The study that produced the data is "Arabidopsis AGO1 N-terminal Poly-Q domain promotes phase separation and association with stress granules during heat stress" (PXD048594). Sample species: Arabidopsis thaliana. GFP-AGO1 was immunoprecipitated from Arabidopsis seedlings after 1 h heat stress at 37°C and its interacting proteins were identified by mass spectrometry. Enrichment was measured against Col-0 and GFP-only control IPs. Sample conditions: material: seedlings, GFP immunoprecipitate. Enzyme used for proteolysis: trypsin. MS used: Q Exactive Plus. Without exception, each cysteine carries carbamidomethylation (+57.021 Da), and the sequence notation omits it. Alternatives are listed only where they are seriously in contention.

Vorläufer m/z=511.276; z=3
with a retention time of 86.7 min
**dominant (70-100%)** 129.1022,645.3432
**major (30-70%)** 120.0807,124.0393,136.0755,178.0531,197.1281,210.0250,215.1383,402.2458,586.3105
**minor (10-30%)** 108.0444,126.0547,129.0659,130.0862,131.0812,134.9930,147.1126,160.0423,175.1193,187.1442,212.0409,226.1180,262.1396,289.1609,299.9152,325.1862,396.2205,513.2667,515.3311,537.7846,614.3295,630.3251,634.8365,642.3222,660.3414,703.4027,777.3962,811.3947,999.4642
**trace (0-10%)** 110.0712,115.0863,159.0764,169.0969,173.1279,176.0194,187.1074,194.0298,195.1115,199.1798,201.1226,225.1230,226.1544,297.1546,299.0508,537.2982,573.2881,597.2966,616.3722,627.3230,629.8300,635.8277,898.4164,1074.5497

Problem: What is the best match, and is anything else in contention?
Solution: EISERVDSTILNR, probability 0.99

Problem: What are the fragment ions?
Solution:
* 175.1193 = y(1)
* 289.1609 = y(2)
* 402.2458 = y(3)
* 515.3311 = y(4)
* 616.3722 = y(5)
* 703.4027 = y(6)
* 537.2982 = y(9)^2+
* 645.3432 = y(11)^2+
* 225.1230 = b(2)-H2O
* 597.2966 = b(5)-H2O
* 811.3947 = b(7)-H2O
* 898.4164 = b(8)-H2O
* 999.4642 = b(9)-H2O
* 215.1383 = a(2)

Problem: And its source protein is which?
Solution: NAB domain-containing protein (At1g64330, A0A5S9WRX0), residues 424 to 436; number of other genes with the same peptide: 3.

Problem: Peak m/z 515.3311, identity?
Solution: Peak at m/z 515.3311, assigned y(4): the last 4 residues (ILNR), charge 1+.